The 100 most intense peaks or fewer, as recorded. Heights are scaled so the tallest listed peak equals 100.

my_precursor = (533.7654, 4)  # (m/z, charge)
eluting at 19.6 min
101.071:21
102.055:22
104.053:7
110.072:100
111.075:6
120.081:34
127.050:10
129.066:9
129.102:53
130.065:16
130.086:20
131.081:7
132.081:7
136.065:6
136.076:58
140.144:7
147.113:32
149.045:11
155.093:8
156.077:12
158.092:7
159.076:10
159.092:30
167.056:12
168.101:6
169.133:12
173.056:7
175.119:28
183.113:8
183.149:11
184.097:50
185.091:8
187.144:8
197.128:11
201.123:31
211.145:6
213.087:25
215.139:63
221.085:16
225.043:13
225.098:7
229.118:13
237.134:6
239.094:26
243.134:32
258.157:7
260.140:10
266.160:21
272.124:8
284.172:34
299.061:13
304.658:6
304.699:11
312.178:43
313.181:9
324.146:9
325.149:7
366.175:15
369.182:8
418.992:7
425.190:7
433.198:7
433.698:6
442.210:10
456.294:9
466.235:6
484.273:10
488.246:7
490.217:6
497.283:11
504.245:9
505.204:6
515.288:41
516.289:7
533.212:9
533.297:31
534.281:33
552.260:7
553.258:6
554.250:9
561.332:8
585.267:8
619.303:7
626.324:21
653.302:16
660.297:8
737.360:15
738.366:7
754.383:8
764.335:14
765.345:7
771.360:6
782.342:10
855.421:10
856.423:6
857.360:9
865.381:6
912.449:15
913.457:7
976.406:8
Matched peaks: 147.11: y1, 284.17: y2, 497.28: y4, 626.32: y5, 754.38: y6, 855.42: y7, 912.45: y8, 619.30: y11 2+, 243.13: b2, 554.25: b8 2+, 129.10: y1-H2O, 130.09: y1-NH3, 266.16: y2-H2O, 304.66: y5-H2O 2+, 737.36: y6-NH3, 369.18: y6-NH3 2+, 215.14: a2, 425.19: int TWH, 653.30: int TWHK[Succinyl], 101.07: imm(Q), 102.06: imm(E), 110.07: imm(H), 159.09: imm(W), 111.08: imm(H) iso1, 738.37: y6-NH3 iso1, 856.42: y7 iso1, 913.46: y8 iso1
Putative IDs:
- IETWHK[Succinyl]PDLGTQENVHK, probability 0.99
Modified residues: succinylation on K6
Elemental formula: C94H142N26O31
Precursor mass error: -0.4 ppm
Intensity explained: 38%
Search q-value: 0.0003
Source protein: Phosphatidylinositol transfer protein alpha isoform (Pitpna, P53810)
Protein positions: 112-128
Species: Mus musculus

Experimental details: Organism: Mus musculus. Conditions of this sample: strain: C57BL/6; material: brain tissue; treatment: sham (saline injection); time: 3 days after surgery; extract: succinyllysine-enriched peptides. Cleaved with trypsin. Instrument and fragmentation method: Q Exactive HF, HCD.